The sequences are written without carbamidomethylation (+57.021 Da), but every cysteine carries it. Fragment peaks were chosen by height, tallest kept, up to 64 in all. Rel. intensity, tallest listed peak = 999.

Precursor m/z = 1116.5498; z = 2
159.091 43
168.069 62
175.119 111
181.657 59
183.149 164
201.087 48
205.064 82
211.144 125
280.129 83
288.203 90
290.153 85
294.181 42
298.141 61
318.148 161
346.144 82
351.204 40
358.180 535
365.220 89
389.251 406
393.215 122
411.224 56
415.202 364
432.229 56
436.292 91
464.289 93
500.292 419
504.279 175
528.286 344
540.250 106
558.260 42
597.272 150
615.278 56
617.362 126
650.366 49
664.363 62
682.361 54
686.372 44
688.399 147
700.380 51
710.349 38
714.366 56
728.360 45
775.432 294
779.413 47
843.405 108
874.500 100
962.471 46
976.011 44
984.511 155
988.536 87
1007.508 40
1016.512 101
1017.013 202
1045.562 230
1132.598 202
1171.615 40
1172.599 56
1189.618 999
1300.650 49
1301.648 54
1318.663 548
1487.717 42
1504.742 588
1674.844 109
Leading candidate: EAPLM(ox)GIWEGSGNVSALDTLR
How sure: 99%
Mods: oxidation on M5 | Formula: C96H154N26O33S | Calculated mass: 2231.0892 Da | Explained intensity: 83% | Backbone bonds with an ion: 19 of 20 | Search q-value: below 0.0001 | Taxon: Mycobacterium tuberculosis | Precursor neutral mass: 2231.085 Da | Order not fixed by the main ion series: E1-A2
Explained peaks:
m/z 159.091: imm W
m/z 175.119: y(1)
m/z 183.149: internal PL-CO
m/z 201.087: b(2)
m/z 205.064: internal M(ox)G
m/z 211.144: internal PL
m/z 280.129: b(3)-H2O
m/z 288.203: y(2)
m/z 298.141: b(3)
m/z 318.148: internal LM(ox)G
m/z 358.180: internal PLM(ox)
m/z 389.251: y(3)
m/z 393.215: b(4)-H2O
m/z 411.224: b(4)
m/z 415.202: internal PLM(ox)G
m/z 504.279: y(4)
m/z 528.286: internal PLM(ox)GI
m/z 540.250: b(5)-H2O
m/z 558.260: b(5)
m/z 597.272: b(6)-H2O
m/z 615.278: b(6)
m/z 617.362: y(5)
m/z 664.363: b(7)-CH4SO
m/z 688.399: y(6)
m/z 710.349: b(7)-H2O
m/z 714.366: internal PLM(ox)GIW
m/z 728.360: b(7)
m/z 775.432: y(7)
m/z 874.500: y(8)
m/z 984.511: y(19)-CH4SO++
m/z 988.536: y(9)
m/z 1007.508: y(19)-H2O++
m/z 1016.512: y(19)++
m/z 1017.013: y(19)++ iso1
m/z 1045.562: y(10)
m/z 1132.598: y(11)
m/z 1171.615: y(12)-H2O
m/z 1172.599: y(12)-NH3
m/z 1189.618: y(12)
m/z 1300.650: y(13)-H2O
m/z 1301.648: y(13)-H2O iso1
m/z 1318.663: y(13)
m/z 1487.717: y(14)-NH3
m/z 1504.742: y(14)
m/z 1674.844: y(16)

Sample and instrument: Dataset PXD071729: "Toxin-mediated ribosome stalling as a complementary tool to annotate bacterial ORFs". Taxon: Mycobacterium tuberculosis H37Rv. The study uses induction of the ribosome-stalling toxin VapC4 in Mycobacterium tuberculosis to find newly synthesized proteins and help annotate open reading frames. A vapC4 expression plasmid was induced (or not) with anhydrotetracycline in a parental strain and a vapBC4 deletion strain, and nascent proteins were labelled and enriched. The proteins were cleaved with trypsin. Spectrometer: Orbitrap Eclipse.